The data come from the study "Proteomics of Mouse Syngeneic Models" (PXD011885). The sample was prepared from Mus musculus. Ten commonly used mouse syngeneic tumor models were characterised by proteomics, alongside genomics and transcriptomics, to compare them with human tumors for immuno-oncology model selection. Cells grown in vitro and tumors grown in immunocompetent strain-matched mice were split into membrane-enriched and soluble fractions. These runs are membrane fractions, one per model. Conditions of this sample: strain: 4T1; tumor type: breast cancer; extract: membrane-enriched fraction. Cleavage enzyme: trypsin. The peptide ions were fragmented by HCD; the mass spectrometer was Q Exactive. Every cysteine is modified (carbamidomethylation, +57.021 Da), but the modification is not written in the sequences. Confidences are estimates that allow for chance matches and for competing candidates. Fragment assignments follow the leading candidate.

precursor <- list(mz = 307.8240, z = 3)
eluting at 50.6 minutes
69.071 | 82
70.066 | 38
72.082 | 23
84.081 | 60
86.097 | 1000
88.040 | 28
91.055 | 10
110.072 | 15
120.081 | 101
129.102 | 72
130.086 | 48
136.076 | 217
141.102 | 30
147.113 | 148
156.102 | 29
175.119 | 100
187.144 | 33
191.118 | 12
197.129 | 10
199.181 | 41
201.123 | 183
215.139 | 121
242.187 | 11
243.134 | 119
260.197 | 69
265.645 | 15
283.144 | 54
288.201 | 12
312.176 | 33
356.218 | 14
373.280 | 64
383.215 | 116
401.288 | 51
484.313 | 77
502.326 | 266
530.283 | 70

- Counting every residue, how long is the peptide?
  7 residues in total.

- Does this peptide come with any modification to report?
  None.

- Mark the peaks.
  175.119: y1 +R | 312.176: y2 +H | 383.215: y3 +A | 530.283: y4 +F | 265.645: y4(2+) | 88.040: a1 | 201.123: a2 | 86.097: L/I immonium | 110.072: H immonium | 120.081: F immonium | 136.076: Y immonium

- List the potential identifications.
  #1 DIYFAHR: probable, 90%

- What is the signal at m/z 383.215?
  m/z 383.215: y3, the last 3 residues (AHR), charge 1+.